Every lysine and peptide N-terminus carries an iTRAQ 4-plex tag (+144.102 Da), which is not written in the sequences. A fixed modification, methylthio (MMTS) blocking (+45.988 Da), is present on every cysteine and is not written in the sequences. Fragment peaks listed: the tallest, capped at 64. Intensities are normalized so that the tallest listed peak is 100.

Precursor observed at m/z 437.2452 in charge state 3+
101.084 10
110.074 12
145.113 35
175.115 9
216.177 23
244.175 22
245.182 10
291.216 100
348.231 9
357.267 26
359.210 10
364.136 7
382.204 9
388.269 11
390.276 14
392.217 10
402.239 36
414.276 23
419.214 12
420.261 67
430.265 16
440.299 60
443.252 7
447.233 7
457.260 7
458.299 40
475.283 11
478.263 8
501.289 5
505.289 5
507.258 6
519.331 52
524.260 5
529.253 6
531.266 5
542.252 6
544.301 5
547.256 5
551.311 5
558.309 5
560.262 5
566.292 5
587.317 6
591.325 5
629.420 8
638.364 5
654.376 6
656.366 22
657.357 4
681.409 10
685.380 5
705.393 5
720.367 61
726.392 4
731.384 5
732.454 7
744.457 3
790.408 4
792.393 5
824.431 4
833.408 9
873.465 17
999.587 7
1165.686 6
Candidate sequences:
  VLTM[Oxidation]DAVEK (almost certain, 99%)
Modified residues: oxidation on M4 | Mass error: -5.0 ppm | Matched intensity: 46% | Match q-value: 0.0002 | Protein match: Transketolase (tkt-2, B7JBD0) | Residues whose order the peaks leave open: T3-M4
Explained peaks: [(244.175, "b1"), (291.216, "y1"), (357.267, "b2"), (402.239, "y2-H2O"), (420.261, "y2"), (440.299, "b3-H2O"), (519.331, "y3"), (705.393, "y5"), (720.367, "b5")]

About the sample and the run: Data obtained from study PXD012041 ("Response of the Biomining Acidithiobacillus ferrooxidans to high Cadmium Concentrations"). This one is from Acidithiobacillus ferrooxidans ATCC 53993. The sample: strain: ATCC 53993; material: cells; itraq mix: control (114), adapted to 100 mM CdSO4 (115), 60 min shock in 75 mM CdSO4 (116). Digestion: trypsin. Acquisition was done on TripleTOF 5600.